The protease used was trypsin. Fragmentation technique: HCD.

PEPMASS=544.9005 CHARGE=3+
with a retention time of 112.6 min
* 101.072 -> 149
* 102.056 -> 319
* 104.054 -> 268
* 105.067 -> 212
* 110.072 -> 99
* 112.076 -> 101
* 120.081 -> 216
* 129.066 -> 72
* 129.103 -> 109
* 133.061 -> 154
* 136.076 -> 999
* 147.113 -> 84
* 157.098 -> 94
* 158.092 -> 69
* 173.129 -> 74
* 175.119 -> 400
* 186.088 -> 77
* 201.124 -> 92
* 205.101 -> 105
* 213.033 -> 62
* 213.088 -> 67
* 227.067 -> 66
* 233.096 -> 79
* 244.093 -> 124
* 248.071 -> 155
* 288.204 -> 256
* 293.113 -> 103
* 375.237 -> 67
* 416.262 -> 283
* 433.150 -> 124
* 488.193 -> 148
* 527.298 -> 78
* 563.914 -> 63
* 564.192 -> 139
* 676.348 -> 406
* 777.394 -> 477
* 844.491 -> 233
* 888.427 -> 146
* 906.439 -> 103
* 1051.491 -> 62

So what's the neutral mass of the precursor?
1631.680 Da [(m/z − 1.00728) × 3].

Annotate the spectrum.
[(101.072, "imm Q"), (102.056, "imm E"), (104.054, "imm M"), (136.076, "imm Y"), (158.092, "y1-NH3"), (175.119, "y1"), (186.088, "int QG"), (205.101, "int TM-CO"), (233.096, "int TM"), (248.071, "b2"), (288.204, "y2"), (293.113, "int YE"), (416.262, "y3"), (433.150, "b4"), (527.298, "y4-H2O"), (564.192, "b5"), (676.348, "y5"), (777.394, "y6"), (888.427, "y7-H2O"), (906.439, "y7"), (1051.491, "y8-H2O")]

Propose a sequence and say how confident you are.
SC(cam)QGMYETMEQLR
How sure: near certain

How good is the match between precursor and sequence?
theoretical_mz=544.8987; error=+3.3 ppm.

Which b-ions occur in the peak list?
b2, b4 and b5.

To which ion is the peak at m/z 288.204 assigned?
The ion y2 accounts for m/z 288.204: the last 2 residues (LR), charge 1+.

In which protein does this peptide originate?
TBC1 domain family member 10B (TBC1D10B, Q4KMP7), residues 572 to 584.